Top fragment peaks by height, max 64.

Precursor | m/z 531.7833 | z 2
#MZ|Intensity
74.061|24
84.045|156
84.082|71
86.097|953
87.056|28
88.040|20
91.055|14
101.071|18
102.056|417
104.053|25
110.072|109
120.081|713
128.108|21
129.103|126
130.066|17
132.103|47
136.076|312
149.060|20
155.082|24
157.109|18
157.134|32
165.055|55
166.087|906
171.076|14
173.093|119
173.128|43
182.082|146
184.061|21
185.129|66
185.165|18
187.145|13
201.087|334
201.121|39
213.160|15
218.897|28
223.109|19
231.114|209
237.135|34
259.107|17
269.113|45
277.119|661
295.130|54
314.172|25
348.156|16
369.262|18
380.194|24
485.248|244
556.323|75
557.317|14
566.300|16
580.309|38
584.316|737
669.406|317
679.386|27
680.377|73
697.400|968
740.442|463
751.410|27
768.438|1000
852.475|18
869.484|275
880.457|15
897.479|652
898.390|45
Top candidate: RQAEVLAEF (prob. 0.99)
Modifications: none | Elemental formula: C47H75N13O15 | Intensity explained: 85% | Backbone bonds with an ion: 5 of 8 | Protein's organism: Homo sapiens | Observed mass: 1061.552 Da | Residues the ladder does not order: R1-E4
Identified fragments: 84.045 imm. E-18 | 86.097 imm. L/I | 101.071 imm. Q | 102.056 imm. E | 120.081 imm. F | 157.134 internal LA-28 | 166.087 y1 | 173.093 internal AE-28 | 185.129 internal LA | 185.165 internal VL-28 | 201.087 internal AE | 213.160 internal VL | 277.119 y2-18 | 295.130 y2 | 314.172 internal LAE | 348.156 y3-18 | 485.248 b4 | 556.323 a5 | 566.300 b5-18 | 584.316 b5 | 669.406 a6 | 679.386 b6-18 | 680.377 b6-17 | 697.400 b6 | 740.442 a7 | 751.410 b7-17 | 768.438 b7 | 869.484 a8 | 880.457 b8-17 | 897.479 b8

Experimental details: Sample organism: Homo sapiens. Recorded for this sample: extract: MHC class I immunoprecipitated peptides. Which protease was used? None; the peptides were measured undigested. Acquisition instrument: orbitrap.